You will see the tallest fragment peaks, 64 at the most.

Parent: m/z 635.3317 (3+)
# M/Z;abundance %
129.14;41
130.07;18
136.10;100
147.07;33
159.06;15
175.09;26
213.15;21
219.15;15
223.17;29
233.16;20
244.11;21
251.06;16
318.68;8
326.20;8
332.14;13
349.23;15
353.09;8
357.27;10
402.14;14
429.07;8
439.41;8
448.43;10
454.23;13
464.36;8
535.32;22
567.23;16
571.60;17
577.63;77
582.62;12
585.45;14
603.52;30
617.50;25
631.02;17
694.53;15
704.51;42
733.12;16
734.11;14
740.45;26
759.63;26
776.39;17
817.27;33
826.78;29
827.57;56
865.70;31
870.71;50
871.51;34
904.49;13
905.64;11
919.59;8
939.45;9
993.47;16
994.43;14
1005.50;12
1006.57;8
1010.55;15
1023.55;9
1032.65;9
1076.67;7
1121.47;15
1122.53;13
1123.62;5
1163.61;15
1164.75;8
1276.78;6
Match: ACPDLQLSATSISSGPTKK
Confidence: firm, 99%
Close rivals: none
Mods: none; Calculated mass: 1902.9721 Da; Precursor mass error: +0.6 ppm; Share of listed intensity explained: 40%; Bonds covered: 9 of 18; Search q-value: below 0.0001; Taxon: Mus musculus; Neutral mass: 1902.973 Da
Fragment ions:
129.14 → y1-H2O+
147.07 → y1+ or a2+
175.09 → b2+
244.11 → a3+
353.09 → y7++
535.32 → b11-H2O++
577.63 → y17+++
582.62 → y12++
617.50 → y6+
704.51 → y7+
759.63 → y15++
817.27 → y16++ or y8+
865.70 → y17++
870.71 → b18-H2O++
904.49 → y9+
1005.50 → y10+
1006.57 → y10+ M+1
1076.67 → y11+
1163.61 → y12+
1164.75 → y12+ M+1
1276.78 → y13+

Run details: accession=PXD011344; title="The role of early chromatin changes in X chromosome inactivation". Sampled organism(s): Mus musculus. Recorded for this sample: strain: TX1072 female embryonic stem cell line or derived clone; material: embryonic stem cell nuclear extract; extract: anti-FLAG immunoprecipitation, on-bead digest. Digestion: trypsin. Note that the data were acquired on Orbitrap Fusion with HCD fragmentation. Fragments were measured at unit resolution, so match them within 0.5 m/z.